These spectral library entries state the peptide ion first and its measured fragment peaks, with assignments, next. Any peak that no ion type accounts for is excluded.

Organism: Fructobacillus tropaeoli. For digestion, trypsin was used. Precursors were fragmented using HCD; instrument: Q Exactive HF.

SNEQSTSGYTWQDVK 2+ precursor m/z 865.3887
[60.0451, 36] "a1"
[72.0815, 9] "imm V"
[84.0451, 12] "imm E-H2O"
[84.0814, 10] "imm K-NH3"
[101.0714, 15] "imm Q"
[102.0556, 12] "imm E"
[129.1026, 17] "y1-H2O"
[130.0863, 18] "y1-NH3"
[136.0754, 5] "imm Y"
[147.1129, 44] "y1"
[159.0916, 6] "imm W"
[174.0870, 6] "a2"
[185.0565, 25] "b2-NH3"
[198.0877, 4] "int. QS-H2O"
[202.0824, 100] "b2"
[216.0985, 13] "int. QS"
[226.0818, 6] "int. NE-H2O"
[240.0977, 30] "int. EQ-H2O"
[244.0930, 16] "int. NE"
[246.1812, 30] "y2"
[258.1095, 22] "int. EQ"
[303.1298, 7] "a3"
[313.1143, 11] "b3-H2O"
[314.0988, 31] "b3-NH3"
[331.1249, 54] "b3"
[354.1409, 5] "int. NEQ-H2O"
[361.2071, 30] "y3"
[372.1513, 6] "int. NEQ"
[430.1721, 8] "int. WQD"
[441.1721, 7] "b4-H2O"
[442.1568, 10] "b4-NH3"
[459.1819, 12] "b4"
[471.2543, 5] "y4-H2O"
[472.2419, 8] "y4-NH3"
[489.2674, 20] "y4"
[531.2179, 5] "int. TWQD"
[546.2173, 4] "b5"
[675.3470, 14] "y5"
Certainty: 99%

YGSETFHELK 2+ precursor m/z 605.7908
[60.0451, 2] "imm S"
[84.0449, 3] "imm E-H2O"
[84.0812, 13] "imm K-NH3"
[86.0970, 11] "imm L/I"
[102.0554, 5] "imm E"
[110.0716, 10] "imm H"
[117.0662, 2] "int. GS-CO"
[120.0810, 5] "imm F"
[129.1024, 17] "y1-H2O"
[130.0863, 9] "y1-NH3"
[136.0757, 100] "imm Y"
[145.0608, 2] "int. GS"
[147.1127, 17] "y1"
[189.0863, 3] "int. SE-CO"
[193.0973, 10] "a2"
[199.0709, 2] "int. SE-H2O"
[217.0822, 4] "int. SE"
[221.0918, 22] "b2"
[256.0929, 3] "int. GSE-H2O"
[260.1975, 9] "y2"
[267.1083, 5] "int. HE"
[274.1026, 1] "int. GSE"
[290.1131, 3] "b3-H2O"
[308.1242, 4] "b3"
[318.1311, 1] "int. SET"
[362.1812, 2] "int. HEL-H2O"
[371.2326, 4] "y3-H2O"
[380.1931, 1] "int. HEL"
[386.1852, 2] "int. TFH"
[389.2391, 5] "y3"
[414.1784, 3] "int. FHE"
[419.1594, 1] "b4-H2O"
[526.2989, 7] "y4"
[673.3649, 3] "y5"
[774.4122, 3] "y6"
Certainty: 99%

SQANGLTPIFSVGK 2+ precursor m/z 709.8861
[60.0450, 45] "a1"
[70.0659, 23] "imm P"
[72.0814, 34] "imm V"
[74.0609, 6] "imm T"
[84.0449, 6] "imm Q-NH3"
[84.0813, 9] "imm K-NH3"
[86.0969, 76] "imm L/I"
[101.0714, 12] "imm Q"
[120.0809, 10] "imm F"
[129.1022, 19] "y1-H2O"
[130.0865, 6] "y1-NH3"
[147.1127, 17] "y1"
[183.1485, 8] "int. PI-CO"
[198.0870, 6] "b2-H2O"
[199.0707, 12] "b2-NH3"
[204.1348, 26] "y2"
[211.1437, 11] "int. PI"
[216.0977, 100] "b2"
[243.1071, 8] "int. ANG"
[270.1095, 7] "b3-NH3"
[287.1348, 25] "b3"
[303.2025, 9] "y3"
[390.2341, 16] "y4"
[441.1727, 8] "b5-NH3"
[537.3022, 20] "y5"
[747.4376, 18] "y7"
[848.4822, 7] "y8"
Certainty: 99%